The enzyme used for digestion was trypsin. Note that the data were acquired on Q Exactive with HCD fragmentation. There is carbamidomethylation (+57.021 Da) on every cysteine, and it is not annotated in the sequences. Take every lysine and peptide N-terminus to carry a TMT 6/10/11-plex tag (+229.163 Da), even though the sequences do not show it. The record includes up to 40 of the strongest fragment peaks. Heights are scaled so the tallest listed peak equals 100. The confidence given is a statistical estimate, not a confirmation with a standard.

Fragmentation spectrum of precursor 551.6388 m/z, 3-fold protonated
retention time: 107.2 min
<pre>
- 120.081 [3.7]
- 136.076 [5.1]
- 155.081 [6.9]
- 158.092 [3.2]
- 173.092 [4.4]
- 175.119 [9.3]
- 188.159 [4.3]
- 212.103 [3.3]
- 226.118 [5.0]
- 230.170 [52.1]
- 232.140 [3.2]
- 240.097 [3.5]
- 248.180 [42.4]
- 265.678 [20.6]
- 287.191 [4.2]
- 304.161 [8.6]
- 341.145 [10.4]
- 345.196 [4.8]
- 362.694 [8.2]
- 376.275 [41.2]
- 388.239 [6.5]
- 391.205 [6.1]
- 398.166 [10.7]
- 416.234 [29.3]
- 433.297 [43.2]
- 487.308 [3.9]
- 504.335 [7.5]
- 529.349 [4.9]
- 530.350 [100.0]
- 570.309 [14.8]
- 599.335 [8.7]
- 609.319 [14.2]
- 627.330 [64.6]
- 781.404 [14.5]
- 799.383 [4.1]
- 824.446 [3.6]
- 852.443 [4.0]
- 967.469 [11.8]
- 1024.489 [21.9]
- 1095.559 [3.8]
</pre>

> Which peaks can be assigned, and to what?
y1 = 376.275 | y2 = 433.297 | y3 = 530.350 | y3²⁺ = 265.678 | b1 = 287.191 | b2 = 416.234 | b4 = 570.309 | b5 = 627.330 | b7 = 781.404 | b8 = 852.443 | b9 = 967.469 | b10 = 1024.489 | b5-H2O = 609.319 | a2 = 388.239 | a5 = 599.335 | a8 = 824.446 | int(PG) = 155.081 | int(PGG) = 212.103 | int(PGA) = 226.118 | int(EPGG) = 341.145 | int(PGADG) = 398.166 | intact tag = 230.170

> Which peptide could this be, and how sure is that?
1) GEPGGPGADGVPGK (0.99)

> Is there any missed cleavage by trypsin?
None were missed.

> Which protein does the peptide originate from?
Collagen alpha-1(III) chain (COL3A1, P02461), residues 744 to 757.